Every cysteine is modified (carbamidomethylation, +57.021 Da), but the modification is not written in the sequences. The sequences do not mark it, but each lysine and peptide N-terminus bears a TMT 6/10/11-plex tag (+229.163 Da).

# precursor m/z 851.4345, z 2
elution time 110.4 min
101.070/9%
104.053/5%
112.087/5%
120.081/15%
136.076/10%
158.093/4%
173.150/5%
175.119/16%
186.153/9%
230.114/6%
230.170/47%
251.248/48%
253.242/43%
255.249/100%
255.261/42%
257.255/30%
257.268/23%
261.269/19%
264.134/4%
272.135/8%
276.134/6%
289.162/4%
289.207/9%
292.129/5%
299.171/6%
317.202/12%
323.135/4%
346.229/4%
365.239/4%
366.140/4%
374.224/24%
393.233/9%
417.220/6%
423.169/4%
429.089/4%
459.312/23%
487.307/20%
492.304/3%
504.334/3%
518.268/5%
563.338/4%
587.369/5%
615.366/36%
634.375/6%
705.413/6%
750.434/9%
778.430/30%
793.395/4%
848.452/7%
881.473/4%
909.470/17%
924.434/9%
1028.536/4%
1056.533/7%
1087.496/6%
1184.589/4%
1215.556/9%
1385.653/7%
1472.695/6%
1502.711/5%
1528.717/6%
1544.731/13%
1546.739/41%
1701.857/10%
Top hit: SGIQYMFQTQNR (firm, 99%)
PTMs: only the fixed ones | Chemical formula: C71[13C]4H117N20[15N]O22S | Monoisotopic mass: 1700.8507 Da | Matched intensity: 46% | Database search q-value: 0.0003 | Measured neutral mass: 1700.854 Da | Residues the ladder does not order: none
Fragment ions:
mz,ion
101.070,imm. Q
104.053,imm. M
112.087,imm. R-NH3
120.081,imm. F
136.076,imm. Y
158.093,y1-NH3
175.119,y1
230.170,intact tag
272.135,y2-NH3
289.162,y2
289.207,a1
299.171,int GIQ
317.202,b1
346.229,a2
374.224,b2
417.220,y3
423.169,int QYM
459.312,a3
487.307,b3
518.268,y4
587.369,a4
615.366,b4
750.434,a5
778.430,b5
793.395,y6
881.473,a6
909.470,b6
924.434,y7
1056.533,b7
1087.496,y8
1184.589,b8
1215.556,y9
1385.653,y11
1701.857,prec

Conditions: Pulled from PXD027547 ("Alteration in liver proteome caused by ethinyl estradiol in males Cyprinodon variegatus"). Sample from Cyprinodon variegatus. Sample conditions: run type: fraction series; material: liver; sex: male; TMT mix: 5 ethinyl estradiol 100 ng/L pools and 5 solvent control (DMSO) pools; time: 7 days exposure. Proteins were cut into peptides with trypsin. What were the spectra measured on? LTQ Orbitrap Elite.